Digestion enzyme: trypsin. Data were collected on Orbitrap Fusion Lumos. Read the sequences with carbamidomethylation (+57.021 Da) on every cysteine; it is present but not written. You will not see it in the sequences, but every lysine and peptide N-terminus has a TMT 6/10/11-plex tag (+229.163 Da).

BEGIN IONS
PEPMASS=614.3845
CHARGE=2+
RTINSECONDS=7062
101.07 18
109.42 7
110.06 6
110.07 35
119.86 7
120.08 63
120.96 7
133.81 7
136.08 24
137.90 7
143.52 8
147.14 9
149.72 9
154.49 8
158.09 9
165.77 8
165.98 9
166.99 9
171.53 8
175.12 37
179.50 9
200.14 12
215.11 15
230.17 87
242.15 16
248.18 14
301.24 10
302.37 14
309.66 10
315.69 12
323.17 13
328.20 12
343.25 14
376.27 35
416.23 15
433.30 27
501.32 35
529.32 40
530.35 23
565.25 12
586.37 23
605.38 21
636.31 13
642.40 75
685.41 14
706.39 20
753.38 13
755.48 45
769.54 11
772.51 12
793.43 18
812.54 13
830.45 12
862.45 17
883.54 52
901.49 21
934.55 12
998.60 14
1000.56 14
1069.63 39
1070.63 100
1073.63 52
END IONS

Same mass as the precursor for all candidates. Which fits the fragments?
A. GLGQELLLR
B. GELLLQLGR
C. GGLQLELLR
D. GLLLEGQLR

B.

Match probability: 98%
Labelled peaks: 101.07 -> imm Q, 158.09 -> y1-NH3, 175.12 -> y1, 215.11 -> y2-NH3, 230.17 -> intact tag, 328.20 -> y3-NH3, 416.23 -> b2, 501.32 -> a3, 529.32 -> b3, 586.37 -> y5, 605.38 -> parent-H2O²⁺, 642.40 -> b4, 755.48 -> b5, 812.54 -> y7, 883.54 -> b6